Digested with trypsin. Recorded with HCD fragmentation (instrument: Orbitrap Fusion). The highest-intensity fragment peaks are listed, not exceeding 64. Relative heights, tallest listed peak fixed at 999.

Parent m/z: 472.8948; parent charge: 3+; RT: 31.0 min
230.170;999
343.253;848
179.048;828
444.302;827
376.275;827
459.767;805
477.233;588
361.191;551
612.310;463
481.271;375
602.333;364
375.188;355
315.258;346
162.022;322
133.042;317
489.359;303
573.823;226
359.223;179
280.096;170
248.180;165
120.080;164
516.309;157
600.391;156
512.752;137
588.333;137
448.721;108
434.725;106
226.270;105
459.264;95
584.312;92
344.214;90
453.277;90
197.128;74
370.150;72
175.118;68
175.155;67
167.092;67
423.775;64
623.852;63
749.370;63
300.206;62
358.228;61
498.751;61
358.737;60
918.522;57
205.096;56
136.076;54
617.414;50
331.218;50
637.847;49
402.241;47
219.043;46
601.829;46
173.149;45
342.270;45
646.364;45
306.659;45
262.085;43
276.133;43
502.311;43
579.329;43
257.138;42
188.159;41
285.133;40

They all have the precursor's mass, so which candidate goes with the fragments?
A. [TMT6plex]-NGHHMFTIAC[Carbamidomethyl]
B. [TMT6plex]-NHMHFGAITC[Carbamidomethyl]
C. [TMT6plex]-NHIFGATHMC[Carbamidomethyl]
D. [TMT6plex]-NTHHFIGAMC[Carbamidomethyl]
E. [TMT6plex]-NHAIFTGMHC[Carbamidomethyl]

B, sequence [TMT6plex]-NHMHFGAITC[Carbamidomethyl].

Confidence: secure, 99%
Labelled peaks:
  120.080 imm F
  133.042 imm C(cam)
  179.048 y1
  230.170 intact tag
  262.085 y2-H2O
  276.133 internal-FGA
  280.096 y2
  306.659 b3(2+)
  344.214 b1
  375.188 b4(2+)
  448.721 b5(2+)
  453.277 a2
  477.233 b6(2+)
  481.271 b2
  512.752 b7(2+)
  584.312 a3
  612.310 b3
  749.370 b4